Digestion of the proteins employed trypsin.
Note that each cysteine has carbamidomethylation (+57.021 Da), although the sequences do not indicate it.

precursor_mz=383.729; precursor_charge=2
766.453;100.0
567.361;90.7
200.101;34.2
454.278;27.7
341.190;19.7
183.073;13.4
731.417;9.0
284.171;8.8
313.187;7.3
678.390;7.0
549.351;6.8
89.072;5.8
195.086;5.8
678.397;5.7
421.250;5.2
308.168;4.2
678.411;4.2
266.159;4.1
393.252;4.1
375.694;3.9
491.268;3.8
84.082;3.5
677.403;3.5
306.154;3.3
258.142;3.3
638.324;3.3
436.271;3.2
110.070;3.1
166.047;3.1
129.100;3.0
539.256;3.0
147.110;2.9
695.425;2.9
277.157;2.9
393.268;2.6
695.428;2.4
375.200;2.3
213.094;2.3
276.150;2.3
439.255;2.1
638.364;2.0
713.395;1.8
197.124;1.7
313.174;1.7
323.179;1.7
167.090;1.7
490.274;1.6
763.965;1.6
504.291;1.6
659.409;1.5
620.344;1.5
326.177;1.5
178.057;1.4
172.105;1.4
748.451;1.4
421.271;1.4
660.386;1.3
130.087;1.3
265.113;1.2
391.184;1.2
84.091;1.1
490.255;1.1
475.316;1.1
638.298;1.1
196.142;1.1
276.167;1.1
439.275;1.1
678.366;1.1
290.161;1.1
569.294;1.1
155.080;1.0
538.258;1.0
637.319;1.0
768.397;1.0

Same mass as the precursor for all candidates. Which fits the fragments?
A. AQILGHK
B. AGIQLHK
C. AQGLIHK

AQILGHK, labeled A.

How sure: 99%
Peak assignments: {"precursor": 766.453, "y5": 567.361, "b2": 200.101, "y4": 454.278, "y3": 341.190, "b2-NH3": 183.073, "y2": 284.171, "b3": 313.187, "y6-NH3": 678.390, "internal GH": 195.086, "y2-H2O": 266.159, "imm(H)": 110.070, "y1": 147.110, "y6": 695.425, "b6": 620.344, "a2": 172.105, "y1-NH3": 130.087}